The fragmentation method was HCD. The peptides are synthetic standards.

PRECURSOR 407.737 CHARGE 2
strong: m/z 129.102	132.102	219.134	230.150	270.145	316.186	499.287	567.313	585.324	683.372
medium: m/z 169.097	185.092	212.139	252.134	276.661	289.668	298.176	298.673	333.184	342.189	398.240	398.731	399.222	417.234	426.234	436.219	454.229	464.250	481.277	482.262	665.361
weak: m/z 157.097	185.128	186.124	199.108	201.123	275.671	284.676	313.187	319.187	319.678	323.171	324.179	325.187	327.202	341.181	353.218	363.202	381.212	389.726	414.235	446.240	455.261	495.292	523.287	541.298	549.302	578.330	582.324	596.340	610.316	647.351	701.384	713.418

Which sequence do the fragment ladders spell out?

A precursor at m/z 407.737 with charge 2+ means a neutral mass of 813.459 Da.

y series read C-terminus first; origin at water plus a proton (19.018):
y1 132.102: +113.084 = L/I
y2 219.134: +87.032 = S
y3 316.186: +97.052 = P
y4 417.234: +101.048 = T
y6 585.324: +168.090 = a gap that fits A + P (order open)
y7 713.418: +128.094 = K
Whole peptide (MH+) minus the last y ion: 101.05 = T

b series from the N-terminal end, starting value H+ (1.007):
b2 230.150: +229.143 = a gap that fits K + T (order open)
b3 327.202: +97.052 = P
b4 398.240: +71.038 = A
b5 499.287: +101.047 = T
b6 596.340: +97.053 = P
b7 683.372: +87.032 = S
From the final b ion to the full peptide (MH+, water subtracted): 113.08 = L/I

Sequence matched: TKPATPSL (theoretical mass 813.460 Da). These steps cannot tell L from I.

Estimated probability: 0.99
Assigned peaks: 132.10 (y1) | 157.10 (int PS-CO) | 169.10 (int PA) | 185.09 (int PS) | 199.11 (int TP) | 201.12 (y2-H2O) | 212.14 (b2-H2O) | 219.13 (y2) | 230.15 (b2) | 252.13 (int PAT-H2O) | 270.15 (int PAT) | 289.67 (b6-H2O 2+) | 298.18 (y3-H2O) | 298.67 (b6 2+) | 316.19 (y3) | 327.20 (b3) | 333.18 (b7-H2O 2+) | 342.19 (b7 2+) | 381.21 (b4-NH3) | 398.24 (b4) | 398.73 (prec-H2O 2+) | 399.22 (prec-NH3 2+) | 417.23 (y4) | 454.23 (int PATPS) | 481.28 (b5-H2O) | 482.26 (b5-NH3) | 499.29 (b5) | 567.31 (y6-H2O) | 578.33 (b6-H2O) | 585.32 (y6) | 596.34 (b6) | 665.36 (b7-H2O) | 683.37 (b7) | 713.42 (y7)